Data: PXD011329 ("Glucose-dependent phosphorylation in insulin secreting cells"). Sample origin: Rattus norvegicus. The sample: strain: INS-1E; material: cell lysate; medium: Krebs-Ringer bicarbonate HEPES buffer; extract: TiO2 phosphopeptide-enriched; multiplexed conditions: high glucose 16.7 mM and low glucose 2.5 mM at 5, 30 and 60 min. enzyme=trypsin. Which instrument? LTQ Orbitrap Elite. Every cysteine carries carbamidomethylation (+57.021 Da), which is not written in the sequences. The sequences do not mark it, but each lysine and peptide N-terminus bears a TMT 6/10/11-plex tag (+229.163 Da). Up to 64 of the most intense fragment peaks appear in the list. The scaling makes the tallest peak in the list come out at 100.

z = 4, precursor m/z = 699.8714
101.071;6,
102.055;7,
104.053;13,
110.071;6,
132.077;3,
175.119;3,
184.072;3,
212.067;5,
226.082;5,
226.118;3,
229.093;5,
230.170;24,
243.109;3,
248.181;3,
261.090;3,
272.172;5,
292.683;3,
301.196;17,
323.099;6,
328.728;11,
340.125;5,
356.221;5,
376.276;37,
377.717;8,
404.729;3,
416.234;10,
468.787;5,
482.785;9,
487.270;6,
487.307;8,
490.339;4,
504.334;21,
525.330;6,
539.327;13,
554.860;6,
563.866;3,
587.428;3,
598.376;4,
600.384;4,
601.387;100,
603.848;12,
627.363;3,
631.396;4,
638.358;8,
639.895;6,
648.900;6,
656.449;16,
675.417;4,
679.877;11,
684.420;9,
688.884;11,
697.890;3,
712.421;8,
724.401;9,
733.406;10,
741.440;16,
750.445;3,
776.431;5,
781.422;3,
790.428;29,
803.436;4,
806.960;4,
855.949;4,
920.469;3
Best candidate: KS[Phospho]PLIESTANMENNQPQK
Confidence: 99%
Mods: phosphorylation on S2
Chemical formula: C108[13C]12H202N28[15N]3O40PS
Precursor mass error: +2.4 ppm
Share of listed intensity explained: 80%
Cleavages seen: 13 of 17
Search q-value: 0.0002
Residues the ladder does not order: P3-L4, S7-T8, N13-Q15
Assigned peaks:
601.387 y3
376.276 y1
790.428 b10 2+
230.170 tag ion
504.334 y2
301.196 y3 2+
741.440 b10-H3PO4 2+
656.449 b2-H3PO4
539.327 b5 2+
104.053 immonium M
603.848 b6 2+
688.884 b8-H2O 2+
328.728 b2-H3PO4 2+
733.406 b9 2+
482.785 b4 2+
724.401 b9-H2O 2+
684.420 b9-H3PO4 2+
377.717 b2 2+
638.358 b7-H2O 2+
487.307 y2-NH3
712.421 y4-NH3
102.055 immonium E
101.071 immonium Q
648.900 b8-H3PO4 2+
554.860 b6-H3PO4 2+
229.093 internal NN
356.221 internal LIE
598.376 b7-H3PO4 2+
855.949 b11 2+
806.960 b11-H3PO4 2+
490.339 b5-H3PO4 2+
781.422 b10-H2O 2+
920.469 b12 2+
243.109 internal NQ
226.118 internal QP
587.428 b1
697.890 b8 2+
261.090 internal ME
292.683 y3-NH3 2+